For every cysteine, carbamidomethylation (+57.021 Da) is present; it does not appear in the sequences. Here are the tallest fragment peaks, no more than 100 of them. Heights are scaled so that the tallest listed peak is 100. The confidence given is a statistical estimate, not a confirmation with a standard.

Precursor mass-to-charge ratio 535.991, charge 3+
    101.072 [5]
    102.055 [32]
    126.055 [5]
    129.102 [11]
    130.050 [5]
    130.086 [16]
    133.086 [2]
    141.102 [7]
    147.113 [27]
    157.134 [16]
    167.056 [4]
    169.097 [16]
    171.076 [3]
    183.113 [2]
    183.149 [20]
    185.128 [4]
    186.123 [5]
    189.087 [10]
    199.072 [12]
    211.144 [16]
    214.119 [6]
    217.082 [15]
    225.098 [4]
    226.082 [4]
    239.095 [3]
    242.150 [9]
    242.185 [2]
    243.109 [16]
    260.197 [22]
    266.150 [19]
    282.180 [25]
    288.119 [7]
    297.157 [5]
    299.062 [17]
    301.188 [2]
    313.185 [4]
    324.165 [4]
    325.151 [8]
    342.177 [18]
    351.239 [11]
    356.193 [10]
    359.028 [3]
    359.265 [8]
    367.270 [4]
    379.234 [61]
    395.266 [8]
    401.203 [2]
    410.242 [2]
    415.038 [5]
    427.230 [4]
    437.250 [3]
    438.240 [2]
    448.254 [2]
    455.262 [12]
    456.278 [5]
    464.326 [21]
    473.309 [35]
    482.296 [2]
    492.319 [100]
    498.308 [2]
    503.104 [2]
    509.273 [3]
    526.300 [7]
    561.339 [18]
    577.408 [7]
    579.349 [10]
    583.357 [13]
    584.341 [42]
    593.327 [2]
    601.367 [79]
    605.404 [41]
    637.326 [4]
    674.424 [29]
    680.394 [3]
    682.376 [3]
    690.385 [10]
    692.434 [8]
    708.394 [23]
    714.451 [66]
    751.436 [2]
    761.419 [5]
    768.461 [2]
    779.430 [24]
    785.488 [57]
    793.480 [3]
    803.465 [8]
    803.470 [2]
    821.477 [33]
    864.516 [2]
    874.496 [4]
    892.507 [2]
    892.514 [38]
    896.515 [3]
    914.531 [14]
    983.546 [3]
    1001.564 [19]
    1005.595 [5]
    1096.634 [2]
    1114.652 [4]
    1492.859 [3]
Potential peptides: {"IPPALLSEAIQNVLK": "high, 98%"}
Modifications: none
Elemental formula: C74H128N18O21
Theoretical neutral mass: 1604.9501 Da
Intensity explained: 84%
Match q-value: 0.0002
Protein's organism: Trypanosoma brucei
Peak labels: 101.072 is imm Q | 102.055 is imm E | 129.102 is y1-H2O | 130.086 is y1-NH3 | 141.102 is int. PA-CO | 147.113 is y1 | 157.134 is int. AL-CO | 169.097 is int. PA | 183.149 is a2 | 185.128 is int. AL | 186.123 is int. NV-CO | 189.087 is int. SE-CO | 199.072 is int. SE-H2O | 211.144 is b2 | 214.119 is int. NV | 217.082 is int. SE | 242.150 is int. IQ | 242.185 is y2-H2O | 243.109 is int. QN | 260.197 is y2 | 266.150 is int. PPA | 282.180 is int. PAL | 288.119 is int. SEA | 301.188 is y5++ | 313.185 is int. AIQ | 342.177 is int. QNV | 351.239 is a4 | 356.193 is int. IQN | 359.265 is y3 | 379.234 is b4 | 395.266 is int. PALL | 401.203 is int. LSEA | 427.230 is int. AIQN | 455.262 is int. IQNV | 456.278 is y4-NH3 | 464.326 is a5 | 473.309 is y4 | 482.296 is int. PALLS | 492.319 is b5 | 577.408 is a6 | 579.349 is int. PPALLS | 584.341 is y5-NH3 | 601.367 is y5 | 605.404 is b6 | 674.424 is b7-H2O | 692.434 is b7 | 714.451 is y6 | 768.461 is y7-NH3 | 785.488 is y7 | 793.480 is a8 | 803.465 is b8-H2O | 821.477 is b8 | 864.516 is a9 | 874.496 is b9-H2O | 892.514 is b9 | 896.515 is y8-H2O | 914.531 is y8 | 983.546 is y9-H2O | 1001.564 is y9 | 1005.595 is b10 | 1096.634 is y10-H2O | 1114.652 is y10

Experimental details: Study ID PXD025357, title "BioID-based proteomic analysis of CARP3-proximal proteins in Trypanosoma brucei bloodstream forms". Biological source: Trypanosoma brucei. Sample details: material: cells; time: bloodstream form. Protease for the digest: trypsin. The measurements were made on Q Exactive. Multiply charged fragments may be listed at their singly charged m/z, since the data were charge-deconvoluted.